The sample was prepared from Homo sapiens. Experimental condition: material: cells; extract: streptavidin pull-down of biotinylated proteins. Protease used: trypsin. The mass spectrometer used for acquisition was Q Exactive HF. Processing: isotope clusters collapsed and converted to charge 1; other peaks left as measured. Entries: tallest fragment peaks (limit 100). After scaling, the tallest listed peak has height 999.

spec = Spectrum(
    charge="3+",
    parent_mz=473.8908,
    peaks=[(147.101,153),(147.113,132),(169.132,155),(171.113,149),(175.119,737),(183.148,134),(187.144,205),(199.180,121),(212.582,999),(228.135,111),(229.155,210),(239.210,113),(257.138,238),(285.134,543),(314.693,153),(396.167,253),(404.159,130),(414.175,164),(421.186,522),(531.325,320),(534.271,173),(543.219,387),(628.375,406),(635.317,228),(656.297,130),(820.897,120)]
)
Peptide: HFEELETIMDR [0.99]
Formula: C61H94N16O21S; Precursor mass error: +0.4 ppm; Intensity explained: 50%; Bond coverage: 8 of 10; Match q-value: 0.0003; Measured neutral mass: 1418.651 Da; Stretches of unproven order: H1-F2, M9-D10
Ions assigned: 175.119: y1; 257.138: a2; 285.134: b2; 396.167: b3-H2O; 404.159: y3-NH3; 414.175: b3; 421.186: y3; 534.271: y4; 543.219: b4; 635.317: y5; 656.297: b5